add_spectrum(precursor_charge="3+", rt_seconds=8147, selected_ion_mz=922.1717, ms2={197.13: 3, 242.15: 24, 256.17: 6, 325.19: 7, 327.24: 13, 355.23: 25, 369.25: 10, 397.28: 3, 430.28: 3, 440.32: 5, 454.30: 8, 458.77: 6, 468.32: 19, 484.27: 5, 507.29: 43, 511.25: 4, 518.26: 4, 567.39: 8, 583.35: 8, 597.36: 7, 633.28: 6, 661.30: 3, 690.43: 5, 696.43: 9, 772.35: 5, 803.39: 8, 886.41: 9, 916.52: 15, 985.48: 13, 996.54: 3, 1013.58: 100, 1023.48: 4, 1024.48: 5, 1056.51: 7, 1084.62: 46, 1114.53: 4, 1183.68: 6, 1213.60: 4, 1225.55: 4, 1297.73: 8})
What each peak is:
430.28 y(4)
690.43 y(6) +FL
916.52 y(8) +PE
458.77 y(8)++
1013.58 y(9) +P
507.29 y(9)++
1084.62 y(10) +A
1183.68 y(11) +V
1297.73 y(12) +N
242.15 b(3) +VAA
355.23 b(4) +I
468.32 b(5) +I
567.39 b(6) +V
696.43 b(7) +E
583.35 y(11)-H2O++
327.24 a(4)
440.32 a(5)
197.13 PV internal
256.17 AAI internal
325.19 PVQ internal
369.25 AAII internal
397.28 AIIV internal
511.25 PVQGE internal
Likeliest peptide: VAAIIVEPVQGEGGFNVAPPEFLAALR
Match confidence: high
Elemental formula: C128H202N32O36 | Theoretical neutral mass: 2763.4960 Da | Precursor error: -1.0 ppm | Share of listed intensity explained: 79% | Bonds covered: 12 of 26 | Organism: Paracoccus denitrificans | Measured neutral mass: 2763.493 Da | Order taken from the database: V1-A3, P8-F15, P20-E21, F22-L23, A24-R27

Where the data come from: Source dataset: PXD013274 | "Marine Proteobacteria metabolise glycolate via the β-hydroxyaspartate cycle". Sample from Paracoccus denitrificans PD1222. Experimental condition: strain: PD1222; material: cells; time: mid-exponential phase; extract: SDS lysate, tryptic peptides (SP3). Peptides were produced with trypsin as the protease. Instrument | Q Exactive.